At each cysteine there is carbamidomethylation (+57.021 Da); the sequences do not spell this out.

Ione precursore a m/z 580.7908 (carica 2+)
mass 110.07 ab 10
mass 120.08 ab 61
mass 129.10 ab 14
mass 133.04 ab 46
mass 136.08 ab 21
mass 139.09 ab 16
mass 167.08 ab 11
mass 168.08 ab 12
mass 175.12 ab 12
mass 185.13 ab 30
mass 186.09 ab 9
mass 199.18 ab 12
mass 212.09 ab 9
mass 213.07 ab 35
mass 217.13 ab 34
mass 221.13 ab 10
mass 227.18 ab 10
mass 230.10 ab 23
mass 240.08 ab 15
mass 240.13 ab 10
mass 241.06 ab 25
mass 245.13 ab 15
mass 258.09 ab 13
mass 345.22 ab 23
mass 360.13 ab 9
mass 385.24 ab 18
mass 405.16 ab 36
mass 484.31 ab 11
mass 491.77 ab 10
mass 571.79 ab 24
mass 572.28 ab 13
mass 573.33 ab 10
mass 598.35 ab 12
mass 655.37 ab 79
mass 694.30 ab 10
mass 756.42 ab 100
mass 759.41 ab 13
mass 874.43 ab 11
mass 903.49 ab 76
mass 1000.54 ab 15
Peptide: CPFTGNVSIR[Label:13C(6)15N(4)] (0.99)
Calculated monoisotopic mass: 1159.5683 Da; Error: -1.1 ppm; Matched intensity: 68%; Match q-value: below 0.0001; From protein: Small ribosomal subunit protein uS17 (RPS11, P62280); Residues: 60-69; Order not fixed by the main ion series: S8-I9
Interpreted peaks: 120.08 Imm-F; 133.04 a1; 185.13 y1; 217.13 internal-PF-28; 230.10 a2; 240.08 b2-18; 245.13 internal-PF; 258.09 b2; 385.24 y3; 405.16 b3; 484.31 y4; 491.77 y9-18^2; 571.79 p-18^2; 572.28 p-17^2; 598.35 y5; 655.37 y6; 756.42 y7; 903.49 y8; 1000.54 y9

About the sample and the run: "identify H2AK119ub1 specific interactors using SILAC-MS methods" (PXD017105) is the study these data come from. The biological source of the sample is Homo sapiens. Sample conditions: strain: HEK293T; material: nuclear extract pull-down; extract: mononucleosome pull-down, in-gel digest; bait: H2AK119ub1 mononucleosome and unmodified H2A mononucleosome mixed. The peptides result from digestion with trypsin. Tandem mass spectra were obtained on Q Exactive by means of HCD fragmentation.